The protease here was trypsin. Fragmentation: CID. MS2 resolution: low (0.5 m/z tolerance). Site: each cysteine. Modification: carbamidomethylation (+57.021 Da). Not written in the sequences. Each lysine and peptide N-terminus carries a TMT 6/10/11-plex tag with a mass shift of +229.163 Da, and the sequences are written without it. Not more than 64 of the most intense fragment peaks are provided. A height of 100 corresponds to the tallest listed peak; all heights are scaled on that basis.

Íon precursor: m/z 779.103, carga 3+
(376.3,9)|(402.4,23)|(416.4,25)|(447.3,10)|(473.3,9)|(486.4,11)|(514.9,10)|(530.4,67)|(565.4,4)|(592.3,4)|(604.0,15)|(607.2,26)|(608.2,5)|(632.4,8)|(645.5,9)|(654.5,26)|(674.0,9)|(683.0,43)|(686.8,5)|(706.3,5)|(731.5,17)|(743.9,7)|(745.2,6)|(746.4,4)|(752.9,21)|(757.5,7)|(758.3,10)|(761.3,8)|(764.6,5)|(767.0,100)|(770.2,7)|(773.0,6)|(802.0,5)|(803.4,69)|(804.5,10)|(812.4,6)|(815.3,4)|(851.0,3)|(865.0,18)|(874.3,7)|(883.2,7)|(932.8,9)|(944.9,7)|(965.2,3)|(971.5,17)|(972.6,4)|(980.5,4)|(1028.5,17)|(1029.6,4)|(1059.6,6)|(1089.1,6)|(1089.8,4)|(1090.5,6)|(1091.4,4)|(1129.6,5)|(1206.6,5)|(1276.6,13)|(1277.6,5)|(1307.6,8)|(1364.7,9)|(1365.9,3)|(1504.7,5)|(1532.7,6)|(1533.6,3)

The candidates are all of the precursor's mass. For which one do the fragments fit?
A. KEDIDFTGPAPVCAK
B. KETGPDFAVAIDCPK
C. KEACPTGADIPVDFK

Option A.

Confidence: 99%
Ions assigned: y1 (376.3) | y2 (447.3) | y3 (607.2) | y4 (706.3) | y5 (803.4) | y5^2+ (402.4) | y6 (874.3) | y7 (971.5) | y7^2+ (486.4) | y8 (1028.5) | y8^2+ (514.9) | y9 (1129.6) | y9^2+ (565.4) | y10 (1276.6) | y12 (1504.7) | y12^2+ (752.9) | b3^2+ (416.4) | b5 (1059.6) | b5^2+ (530.4) | b6 (1206.6) | b6^2+ (604.0) | b7 (1307.6) | b7^2+ (654.5) | b8 (1364.7) | b8^2+ (683.0) | b9^2+ (731.5) | b10 (1532.7) | b10^2+ (767.0) | b11^2+ (815.3) | b12^2+ (865.0) | b13^2+ (944.9) | b14^2+ (980.5) | y12-H2O^2+ (743.9) | b7-H2O^2+ (645.5) | b8-H2O^2+ (674.0) | b10-NH3^2+ or b10-H2O^2+ (758.3) | y3 iso1 (608.2) | y5 iso1 (804.5) | y7 iso1 (972.6) | y8 iso1 (1029.6) | y10 iso1 (1277.6) | b10 iso1 (1533.6)